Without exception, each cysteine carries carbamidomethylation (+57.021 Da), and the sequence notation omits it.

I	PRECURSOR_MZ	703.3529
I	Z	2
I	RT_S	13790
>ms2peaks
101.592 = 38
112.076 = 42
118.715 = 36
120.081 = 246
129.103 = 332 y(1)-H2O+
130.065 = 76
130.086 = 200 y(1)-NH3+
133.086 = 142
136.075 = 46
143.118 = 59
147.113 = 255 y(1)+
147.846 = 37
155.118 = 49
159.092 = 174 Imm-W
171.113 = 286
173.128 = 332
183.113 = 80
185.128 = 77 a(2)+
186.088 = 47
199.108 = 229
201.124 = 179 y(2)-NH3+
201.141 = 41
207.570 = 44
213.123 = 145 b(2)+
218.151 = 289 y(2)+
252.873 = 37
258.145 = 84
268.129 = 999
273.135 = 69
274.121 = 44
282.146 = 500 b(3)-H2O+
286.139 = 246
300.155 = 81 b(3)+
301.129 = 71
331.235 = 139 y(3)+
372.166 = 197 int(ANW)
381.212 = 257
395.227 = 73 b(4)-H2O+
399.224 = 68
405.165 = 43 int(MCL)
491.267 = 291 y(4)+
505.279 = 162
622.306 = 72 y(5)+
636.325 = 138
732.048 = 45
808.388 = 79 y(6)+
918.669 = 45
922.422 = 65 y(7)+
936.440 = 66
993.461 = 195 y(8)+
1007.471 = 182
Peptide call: (+42.01)-GISLANWMCLAK
Confidence in the match: high, 99%
Protein: Lysozyme C (LYZ, P61626)
Species: Homo sapiens
Precursor neutral mass: 1404.691 Da
Order not fixed by the main ion series: G1-I2

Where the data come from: Species sampled: Homo sapiens. Experimental condition: material: peripheral blood mononuclear cells; treatment: untreated control; extract: nuclear proteins; method: Q Exactive LC-MS/MS. The digest was prepared with trypsin. Fragmentation type: HCD.